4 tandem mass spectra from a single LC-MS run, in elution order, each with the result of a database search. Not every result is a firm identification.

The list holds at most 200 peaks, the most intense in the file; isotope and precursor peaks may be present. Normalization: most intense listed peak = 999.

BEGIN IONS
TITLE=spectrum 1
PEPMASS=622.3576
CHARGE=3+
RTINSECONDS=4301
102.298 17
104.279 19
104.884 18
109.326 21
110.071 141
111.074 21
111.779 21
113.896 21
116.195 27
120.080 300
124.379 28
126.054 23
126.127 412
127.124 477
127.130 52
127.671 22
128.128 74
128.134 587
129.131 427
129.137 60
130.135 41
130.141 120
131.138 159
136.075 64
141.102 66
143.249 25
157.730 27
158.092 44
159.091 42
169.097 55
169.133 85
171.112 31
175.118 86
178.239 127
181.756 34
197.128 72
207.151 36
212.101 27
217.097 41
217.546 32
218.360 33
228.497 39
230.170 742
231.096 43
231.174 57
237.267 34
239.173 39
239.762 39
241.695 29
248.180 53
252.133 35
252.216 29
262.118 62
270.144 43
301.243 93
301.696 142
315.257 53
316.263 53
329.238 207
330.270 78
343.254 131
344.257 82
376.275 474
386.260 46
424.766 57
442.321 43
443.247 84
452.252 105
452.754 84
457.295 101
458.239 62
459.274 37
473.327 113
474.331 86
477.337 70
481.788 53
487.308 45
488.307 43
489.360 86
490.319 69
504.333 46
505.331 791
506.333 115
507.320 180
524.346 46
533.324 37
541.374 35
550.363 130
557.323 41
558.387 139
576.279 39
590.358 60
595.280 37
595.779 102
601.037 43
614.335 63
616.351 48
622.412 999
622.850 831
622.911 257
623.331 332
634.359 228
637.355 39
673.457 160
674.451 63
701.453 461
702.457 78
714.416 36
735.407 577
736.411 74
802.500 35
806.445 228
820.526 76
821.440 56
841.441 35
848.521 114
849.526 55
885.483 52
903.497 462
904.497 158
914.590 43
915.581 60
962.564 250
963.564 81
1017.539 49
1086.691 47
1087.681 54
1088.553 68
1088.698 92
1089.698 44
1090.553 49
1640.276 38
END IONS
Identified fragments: y1 376.28 | y3 634.36 | y4 735.41 | y5 806.45 | y6 903.50 | y6^2+ 452.25 | y7 1017.54 | b2 505.33 | b3^2+ 301.70 | b4 701.45 | b5 848.52 | b5^2+ 424.77 | b6 962.56 | b6^2+ 481.79 | b9^2+ 616.35 | y2-H2O 487.31 | y6-H2O 885.48 | y6-H2O^2+ 443.25 | a1 330.27 | a2 477.34 | a4 673.46 | a5 820.53 | int. PA-CO 141.10 | int. PA 169.10 | int. PV-CO 169.13 | int. PV 197.13 | int. NP 212.10 | int. TE 231.10 | int. PAT-H2O 252.13 | int. FN 262.12 | int. PAT 270.14 | int. PVFN 458.24 | imm F 120.08 | intact tag 230.17 | reporter 126.13 | reporter 127.12 | reporter 127.13 | reporter 128.13 | reporter 128.13 | reporter 129.13 | reporter 129.14 | reporter 130.14 | reporter 130.14 | reporter 131.14 | intact tag 13C 231.17 | y6^2+ 13C 452.75 | b2 13C 506.33 | a4 13C 674.45 | b4 13C 702.46 | y4 13C 736.41 | b5 13C 849.53 | y6 13C 904.50 | b6 13C 963.56
Candidate: K(tmt)FPVFNPATEEK(tmt) - likely / (tmt)-KFPVFNPATEEK(tmt) - unlikely

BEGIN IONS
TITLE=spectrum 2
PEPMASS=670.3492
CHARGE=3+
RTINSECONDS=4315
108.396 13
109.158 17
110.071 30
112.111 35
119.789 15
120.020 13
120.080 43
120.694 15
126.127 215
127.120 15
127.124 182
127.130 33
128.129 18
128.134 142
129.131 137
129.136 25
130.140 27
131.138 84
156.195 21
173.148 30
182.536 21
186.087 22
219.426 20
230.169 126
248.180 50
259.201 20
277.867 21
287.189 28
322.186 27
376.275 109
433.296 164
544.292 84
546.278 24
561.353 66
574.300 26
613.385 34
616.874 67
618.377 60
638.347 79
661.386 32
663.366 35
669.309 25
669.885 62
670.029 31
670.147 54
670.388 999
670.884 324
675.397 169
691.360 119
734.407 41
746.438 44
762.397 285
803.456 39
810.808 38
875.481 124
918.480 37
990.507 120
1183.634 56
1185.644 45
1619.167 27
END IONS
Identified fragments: y1 376.28 | y2 433.30 | y3 561.35 | y4 618.38 | y5 675.40 | y6 746.44 | y7 803.46 | y8 918.48 | b1 287.19 | b3 544.29 | b4 691.36 | b5 762.40 | b6 875.48 | b7 990.51 | a4 663.37 | a5 734.41 | int. GQ 186.09 | imm F 120.08 | intact tag 230.17 | reporter 126.13 | reporter 127.12 | reporter 127.12 | reporter 127.13 | reporter 128.13 | reporter 128.13 | reporter 129.13 | reporter 129.14 | reporter 130.14 | reporter 131.14
Candidate: (tmt)-GQEFAIDTN(deam)GAGGQGK(tmt) - probable

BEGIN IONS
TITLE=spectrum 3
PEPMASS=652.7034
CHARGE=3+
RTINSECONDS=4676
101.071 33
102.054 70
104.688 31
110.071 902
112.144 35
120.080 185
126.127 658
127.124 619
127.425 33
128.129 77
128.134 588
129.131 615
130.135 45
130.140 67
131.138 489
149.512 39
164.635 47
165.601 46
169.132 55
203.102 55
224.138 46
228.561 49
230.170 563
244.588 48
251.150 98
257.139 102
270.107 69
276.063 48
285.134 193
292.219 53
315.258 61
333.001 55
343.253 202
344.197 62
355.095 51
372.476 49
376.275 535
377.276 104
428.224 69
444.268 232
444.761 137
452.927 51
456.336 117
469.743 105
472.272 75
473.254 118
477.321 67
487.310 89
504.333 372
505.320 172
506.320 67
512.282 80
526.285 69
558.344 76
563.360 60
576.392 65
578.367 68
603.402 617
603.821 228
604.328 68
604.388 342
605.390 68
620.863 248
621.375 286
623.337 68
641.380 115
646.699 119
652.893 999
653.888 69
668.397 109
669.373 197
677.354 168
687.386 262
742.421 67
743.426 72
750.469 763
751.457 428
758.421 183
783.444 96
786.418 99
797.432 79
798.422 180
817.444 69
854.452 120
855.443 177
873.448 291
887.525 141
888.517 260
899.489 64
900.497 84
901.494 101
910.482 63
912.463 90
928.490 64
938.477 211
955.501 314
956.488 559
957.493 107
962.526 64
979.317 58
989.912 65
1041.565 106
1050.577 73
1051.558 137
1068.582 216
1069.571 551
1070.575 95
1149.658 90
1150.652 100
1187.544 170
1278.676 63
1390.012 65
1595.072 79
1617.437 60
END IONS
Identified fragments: y1 376.28 | y2 504.33 | y3 603.40 | y4 750.47 | y5 887.53 | y5^2+ 444.27 | y11^2+ 742.42 | b3 473.25 | b5 669.37 | b6 798.42 | b7 855.44 | b8 956.49 | b9 1069.57 | b10^2+ 603.82 | b11^2+ 677.35 | y2-NH3 487.31 | b8-H2O 938.48 | b9-H2O 1051.56 | a5 641.38 | a8 928.49 | a9 1041.57 | p-H2O^3+ 646.70 | int. IH 251.15 | int. HF-CO 257.14 | int. HF 285.13 | imm Q 101.07 | imm E 102.05 | imm H 110.07 | imm F 120.08 | intact tag 230.17 | reporter 126.13 | reporter 127.12 | reporter 128.13 | reporter 128.13 | reporter 129.13 | reporter 130.14 | reporter 130.14 | reporter 131.14 | y1 13C 377.28 | b10^2+ 13C 604.33 | b8 13C 957.49 | b9 13C 1070.58
Candidate: (tmt)-GQ(deam)GPVEGTIHFVQK(tmt) - probable

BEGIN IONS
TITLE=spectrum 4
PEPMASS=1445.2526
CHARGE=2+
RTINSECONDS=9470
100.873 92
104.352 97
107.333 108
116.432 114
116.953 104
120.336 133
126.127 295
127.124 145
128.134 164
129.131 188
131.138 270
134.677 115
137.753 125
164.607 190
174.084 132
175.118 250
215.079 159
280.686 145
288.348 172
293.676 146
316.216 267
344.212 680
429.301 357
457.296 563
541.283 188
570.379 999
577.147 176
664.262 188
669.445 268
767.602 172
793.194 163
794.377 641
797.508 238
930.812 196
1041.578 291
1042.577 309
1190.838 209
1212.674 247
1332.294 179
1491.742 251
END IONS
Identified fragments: y1 175.12 | y6 794.38 | y13 1491.74 | b1 344.21 | b2 457.30 | b3 570.38 | b4 669.45 | b5 797.51 | b7 1041.58 | a1 316.22 | a2 429.30 | reporter 126.13 | reporter 127.12 | reporter 128.13 | reporter 129.13 | reporter 131.14 | b7 13C 1042.58
Candidate: (tmt)-NILVQEDLGWPTGLTIDYLNNDR isolated at M+1 - probable

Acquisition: The sample is from Felis catus. Sample details: material: kidney cortex. The digestion used trypsin. Recorded on Orbitrap Fusion Lumos.